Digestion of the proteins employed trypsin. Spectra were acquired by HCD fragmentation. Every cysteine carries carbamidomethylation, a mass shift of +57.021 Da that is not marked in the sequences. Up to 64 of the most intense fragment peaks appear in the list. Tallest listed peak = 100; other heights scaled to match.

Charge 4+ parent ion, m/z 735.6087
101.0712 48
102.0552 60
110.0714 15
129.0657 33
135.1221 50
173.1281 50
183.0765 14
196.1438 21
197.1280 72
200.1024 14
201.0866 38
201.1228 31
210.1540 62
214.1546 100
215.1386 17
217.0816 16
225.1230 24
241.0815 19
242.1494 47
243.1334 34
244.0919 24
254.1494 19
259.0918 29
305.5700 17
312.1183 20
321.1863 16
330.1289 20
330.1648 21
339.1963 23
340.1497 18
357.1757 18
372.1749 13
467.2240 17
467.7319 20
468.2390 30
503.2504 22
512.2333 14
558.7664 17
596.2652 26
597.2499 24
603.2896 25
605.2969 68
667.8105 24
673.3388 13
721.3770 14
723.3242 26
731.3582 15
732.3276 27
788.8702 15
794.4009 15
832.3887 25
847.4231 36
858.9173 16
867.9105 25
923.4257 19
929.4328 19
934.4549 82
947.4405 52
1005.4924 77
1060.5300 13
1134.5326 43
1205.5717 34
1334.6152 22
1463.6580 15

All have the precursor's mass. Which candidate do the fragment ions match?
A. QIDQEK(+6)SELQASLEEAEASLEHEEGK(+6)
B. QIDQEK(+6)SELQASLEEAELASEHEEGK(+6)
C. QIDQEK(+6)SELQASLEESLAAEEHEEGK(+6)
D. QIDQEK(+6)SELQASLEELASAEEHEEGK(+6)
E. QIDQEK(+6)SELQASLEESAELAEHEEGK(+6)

Answer: A, QIDQEK(+6)SELQASLEEAEASLEHEEGK(+6). Per candidate, the matched b and y ions number 21 for A, 19 for B, 16 for C, 16 for D and 16 for E.

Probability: 99%
Peak identities:
* 101.0712 = a1
* 102.0552 = imm. E
* 110.0714 = imm. H
* 135.1221 = y1-H2O
* 173.1281 = int SL-CO
* 183.0765 = int EA-H2O
* 200.1024 = int QA
* 201.0866 = int EA
* 201.1228 = int SL
* 210.1540 = y2
* 214.1546 = a2
* 215.1386 = int EL-CO
* 217.0816 = int SE
* 225.1230 = b2-NH3
* 241.0815 = int EE-H2O
* 242.1494 = b2
* 243.1334 = int EL
* 244.0919 = int DQ
* 259.0918 = int EE
* 312.1183 = int EEA-H2O
* 321.1863 = y3-H2O
* 330.1289 = int EEA
* 330.1648 = int SEL
* 339.1963 = y3
* 340.1497 = b3-NH3
* 357.1757 = b3
* 372.1749 = int LEE
* 467.2240 = b4-H2O
* 467.7319 = y8²⁺
* 468.2390 = y4
* 503.2504 = y9²⁺
* 558.7664 = y10-H2O²⁺
* 596.2652 = b5-H2O
* 597.2499 = b5-NH3
* 603.2896 = y11²⁺
* 605.2969 = y5
* 667.8105 = y12²⁺
* 673.3388 = b12-H2O²⁺
* 723.3242 = y13-H2O²⁺
* 732.3276 = y13²⁺
* 788.8702 = y14²⁺
* 794.4009 = b14-H2O²⁺
* 832.3887 = y15²⁺
* 847.4231 = y7
* 858.9173 = b15-H2O²⁺
* 867.9105 = y16²⁺
* 923.4257 = y17-NH3²⁺
* 934.4549 = y8
* 947.4405 = b8-NH3
* 1005.4924 = y9
* 1060.5300 = b9-NH3
* 1134.5326 = y10
* 1205.5717 = y11
* 1334.6152 = y12
* 1463.6580 = y13